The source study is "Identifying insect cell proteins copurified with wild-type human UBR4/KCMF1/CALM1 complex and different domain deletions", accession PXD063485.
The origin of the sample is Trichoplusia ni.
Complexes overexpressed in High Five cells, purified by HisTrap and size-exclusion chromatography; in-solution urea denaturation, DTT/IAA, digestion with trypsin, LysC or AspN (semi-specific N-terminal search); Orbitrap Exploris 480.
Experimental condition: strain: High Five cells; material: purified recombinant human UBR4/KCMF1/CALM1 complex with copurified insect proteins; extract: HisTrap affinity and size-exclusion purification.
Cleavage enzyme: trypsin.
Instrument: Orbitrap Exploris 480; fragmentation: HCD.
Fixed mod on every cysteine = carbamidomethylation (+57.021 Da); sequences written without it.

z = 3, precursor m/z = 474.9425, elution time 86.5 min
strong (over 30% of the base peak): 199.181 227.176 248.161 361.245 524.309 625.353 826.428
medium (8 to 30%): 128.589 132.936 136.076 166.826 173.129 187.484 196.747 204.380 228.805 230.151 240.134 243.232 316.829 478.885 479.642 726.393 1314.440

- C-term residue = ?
  Lysine [K].

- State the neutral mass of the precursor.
  Multiplying (m/z − 1.00728) by 3 gives a neutral mass of 1421.806 Da.

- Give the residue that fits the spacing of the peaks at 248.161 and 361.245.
  The gap comes to 113.084. The residue that fits is leucine or isoleucine (L/I), residue mass 113.084.

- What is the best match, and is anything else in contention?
  ILLGSISNTYLTK
Confidence in the match: 0.90

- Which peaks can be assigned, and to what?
  136.076: immonium Y, 199.181: a_2, 227.176: b_2, 230.151: y_2-H2O, 248.161: y_2, 361.245: y_3, 524.309: y_4, 625.353: y_5, 826.428: y_7

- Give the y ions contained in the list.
  y2, y3, y4, y5 and y7.

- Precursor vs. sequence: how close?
  That is an error of -5.1 ppm, since the calculated m/z is 474.9449.

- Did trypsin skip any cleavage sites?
  There are none.